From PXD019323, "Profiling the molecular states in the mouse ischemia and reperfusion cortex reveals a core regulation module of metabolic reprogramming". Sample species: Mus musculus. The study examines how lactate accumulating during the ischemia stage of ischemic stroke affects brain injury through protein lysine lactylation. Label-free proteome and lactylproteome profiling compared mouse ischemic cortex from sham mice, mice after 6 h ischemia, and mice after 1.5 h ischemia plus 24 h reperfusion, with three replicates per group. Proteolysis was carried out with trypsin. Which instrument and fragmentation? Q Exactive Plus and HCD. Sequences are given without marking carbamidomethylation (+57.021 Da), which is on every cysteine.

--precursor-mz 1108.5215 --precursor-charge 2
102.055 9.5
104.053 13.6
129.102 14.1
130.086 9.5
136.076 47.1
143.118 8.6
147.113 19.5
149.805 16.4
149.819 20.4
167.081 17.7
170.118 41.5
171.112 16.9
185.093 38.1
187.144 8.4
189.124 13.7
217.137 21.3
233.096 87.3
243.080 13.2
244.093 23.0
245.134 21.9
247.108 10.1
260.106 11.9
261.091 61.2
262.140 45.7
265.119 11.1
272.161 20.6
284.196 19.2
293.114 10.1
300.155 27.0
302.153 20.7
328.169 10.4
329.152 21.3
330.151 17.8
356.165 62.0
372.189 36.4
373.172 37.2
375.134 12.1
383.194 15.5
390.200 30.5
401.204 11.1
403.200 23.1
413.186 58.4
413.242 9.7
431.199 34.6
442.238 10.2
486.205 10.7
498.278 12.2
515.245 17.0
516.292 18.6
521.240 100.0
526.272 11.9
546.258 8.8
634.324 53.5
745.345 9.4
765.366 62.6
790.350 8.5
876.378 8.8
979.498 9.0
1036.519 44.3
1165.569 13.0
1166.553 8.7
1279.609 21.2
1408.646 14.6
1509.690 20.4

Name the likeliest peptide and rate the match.
EMLGLYTENEGK[hydroxyisobutyryl]MIMQDK
Confidence in the match: highly likely

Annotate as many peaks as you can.
a1 = 102.055 | Imm-M = 104.053 | y1-H2O = 129.102 | y1-NH3 = 130.086 | Imm-Y = 136.076 | internal-LG-CO = 143.118 | y1 = 147.113 | internal-LG = 171.112 | internal-ML-CO = 217.137 | a2 = 233.096 | b2-H2O = 243.080 | internal-EN = 244.093 | internal-ML = 245.134 | internal-YT-H2O = 247.108 | internal-MQ = 260.106 | b2 = 261.091 | y2 = 262.140 | internal-YT = 265.119 | internal-GK[hydroxyisobutyryl] = 272.161 | internal-LGL = 284.196 | internal-MLG = 302.153 | b3-H2O = 356.165 | y3-H2O = 372.189 | y3-NH3 = 373.172 | internal-MQD = 375.134 | internal-EGK[hydroxyisobutyryl]-H2O = 383.194 | y3 = 390.200 | internal-EGK[hydroxyisobutyryl] = 401.204 | a4 = 403.200 | b4-H2O = 413.186 | b4 = 431.199 | internal-NEGK[hydroxyisobutyryl] = 515.245 | y4 = 521.240 | b5-H2O = 526.272 | y5 = 634.324 | y6 = 765.366 | y7 = 979.498 | y8 = 1036.519 | y9 = 1165.569 | y10 = 1279.609 | y11 = 1408.646 | y12 = 1509.690

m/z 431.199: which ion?
That peak, m/z 431.199, is b4: the first 4 residues (EMLG), charge 1+.

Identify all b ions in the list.
b2 and b4.

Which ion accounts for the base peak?
m/z 521.240, ion y4, the last 4 residues (MQDK), charge 1+.

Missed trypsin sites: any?
Missed cleavages: none.